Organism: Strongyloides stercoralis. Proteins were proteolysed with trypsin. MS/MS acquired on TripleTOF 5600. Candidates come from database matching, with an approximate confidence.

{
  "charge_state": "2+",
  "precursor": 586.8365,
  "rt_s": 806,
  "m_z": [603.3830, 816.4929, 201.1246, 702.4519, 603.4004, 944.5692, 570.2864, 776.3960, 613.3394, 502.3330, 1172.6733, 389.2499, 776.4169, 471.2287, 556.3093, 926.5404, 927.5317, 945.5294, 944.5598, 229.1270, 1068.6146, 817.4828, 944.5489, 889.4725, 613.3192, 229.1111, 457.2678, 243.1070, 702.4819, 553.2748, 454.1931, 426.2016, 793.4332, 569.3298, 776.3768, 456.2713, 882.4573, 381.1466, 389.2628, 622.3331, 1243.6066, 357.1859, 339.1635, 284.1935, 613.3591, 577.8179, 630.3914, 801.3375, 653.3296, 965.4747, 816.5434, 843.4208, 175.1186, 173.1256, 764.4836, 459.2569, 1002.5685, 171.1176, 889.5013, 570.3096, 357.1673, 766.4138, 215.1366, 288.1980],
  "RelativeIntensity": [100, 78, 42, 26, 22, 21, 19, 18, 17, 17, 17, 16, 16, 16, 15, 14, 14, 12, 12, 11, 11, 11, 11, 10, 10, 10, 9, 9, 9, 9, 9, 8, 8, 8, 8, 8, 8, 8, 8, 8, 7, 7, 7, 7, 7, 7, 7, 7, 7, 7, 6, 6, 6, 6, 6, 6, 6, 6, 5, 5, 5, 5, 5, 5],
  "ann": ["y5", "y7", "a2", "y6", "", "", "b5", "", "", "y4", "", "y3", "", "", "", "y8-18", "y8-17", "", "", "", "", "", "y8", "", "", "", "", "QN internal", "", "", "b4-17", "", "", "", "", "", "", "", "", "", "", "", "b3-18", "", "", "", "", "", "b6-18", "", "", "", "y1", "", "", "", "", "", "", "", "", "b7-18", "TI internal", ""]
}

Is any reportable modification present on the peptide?
The answer is no.

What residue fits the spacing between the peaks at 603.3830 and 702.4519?
Gap: 99.0689 | Match: valine (V) | Residue mass: 99.0684

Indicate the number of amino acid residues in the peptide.
Length: 10 residues.

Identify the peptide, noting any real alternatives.
DLQNVTITLR (prob. 0.99)

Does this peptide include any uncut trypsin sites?
There are none.

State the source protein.
Eukaryotic translation initiation factor 2 subunit 1 (A0AAF5DJK0), residues 87 to 96 (not unique: other genes encoding it, 1).

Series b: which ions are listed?
b5.

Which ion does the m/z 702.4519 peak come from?
That peak, m/z 702.4519, is y6: the last 6 residues (VTITLR), charge 1+.